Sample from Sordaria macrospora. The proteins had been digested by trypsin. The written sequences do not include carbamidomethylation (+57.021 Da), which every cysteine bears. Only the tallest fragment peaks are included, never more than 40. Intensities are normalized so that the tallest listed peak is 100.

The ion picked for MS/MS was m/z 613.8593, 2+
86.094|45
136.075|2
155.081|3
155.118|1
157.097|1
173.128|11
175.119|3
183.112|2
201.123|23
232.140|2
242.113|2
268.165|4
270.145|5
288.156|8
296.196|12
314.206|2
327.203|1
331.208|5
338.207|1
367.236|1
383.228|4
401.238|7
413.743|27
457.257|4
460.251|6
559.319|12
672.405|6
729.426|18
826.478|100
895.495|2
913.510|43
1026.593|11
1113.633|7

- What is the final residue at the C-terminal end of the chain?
  Residue: arginine (R).

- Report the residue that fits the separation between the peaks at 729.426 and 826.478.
  Subtraction gives 97.052, which matches the residue mass of proline (P) (97.053).

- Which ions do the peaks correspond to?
  175.119	y1
232.140	y2
331.208	y3
460.251	y4
559.319	y5
672.405	y6
729.426	y7
826.478	y8
413.743	y8^2
913.510	y9
457.257	y9^2
1026.593	y10
1113.633	y11
201.123	b2
314.206	b3
401.238	b4
895.495	y9-H2O
183.112	b2-H2O
296.196	b3-H2O
383.228	b4-H2O
173.128	a2
155.081	internal-PG
157.097	internal-VG
242.113	internal-SPG
268.165	internal-PGL
270.145	internal-SIS-H2O
288.156	internal-SIS
367.236	internal-PGLV

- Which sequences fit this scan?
  LSISPGLVEVGR (confidence 0.99)

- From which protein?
  Short chain dehydrogenase (SMACR_01191, A0A8S8ZXZ9), residues 195 to 206.

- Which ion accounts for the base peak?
  m/z: 826.478 | Ion: y8 | Description: the last 8 residues (PGLVEVGR), charge 1+

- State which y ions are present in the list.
  y1, y2, y3, y4, y5, y6, y7, y8, y9, y10 and y11.

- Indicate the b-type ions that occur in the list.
  b2, b3 and b4.